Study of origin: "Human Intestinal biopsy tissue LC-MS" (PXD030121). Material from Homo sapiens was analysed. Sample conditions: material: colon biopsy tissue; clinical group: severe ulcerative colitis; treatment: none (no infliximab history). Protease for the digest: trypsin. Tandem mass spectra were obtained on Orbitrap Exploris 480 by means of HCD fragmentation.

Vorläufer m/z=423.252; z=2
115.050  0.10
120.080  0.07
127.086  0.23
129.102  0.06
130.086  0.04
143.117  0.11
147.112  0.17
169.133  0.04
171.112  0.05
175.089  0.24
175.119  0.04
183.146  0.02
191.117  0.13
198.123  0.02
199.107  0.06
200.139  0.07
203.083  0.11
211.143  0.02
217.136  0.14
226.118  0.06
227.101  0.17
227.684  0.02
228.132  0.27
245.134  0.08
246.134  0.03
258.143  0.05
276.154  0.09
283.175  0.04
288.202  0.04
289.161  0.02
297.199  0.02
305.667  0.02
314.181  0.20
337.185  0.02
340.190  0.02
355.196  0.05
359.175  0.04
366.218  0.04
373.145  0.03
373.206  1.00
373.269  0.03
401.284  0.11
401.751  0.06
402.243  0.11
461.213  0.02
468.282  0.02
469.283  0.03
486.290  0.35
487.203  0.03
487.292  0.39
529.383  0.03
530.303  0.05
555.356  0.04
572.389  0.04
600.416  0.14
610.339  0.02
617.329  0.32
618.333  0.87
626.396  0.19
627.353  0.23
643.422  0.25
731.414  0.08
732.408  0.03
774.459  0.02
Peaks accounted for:
* 175.119 = y1
* 288.202 = y2
* 401.284 = y3
* 572.389 = y4
* 643.422 = y5
* 774.459 = y6
* 203.083 = b2
* 555.356 = y4-NH3
* 626.396 = y5-NH3
* 175.089 = a2
Shortlist:
  AMAK[Carbamyl]LLR: 40%
Measured neutral mass: 844.489 Da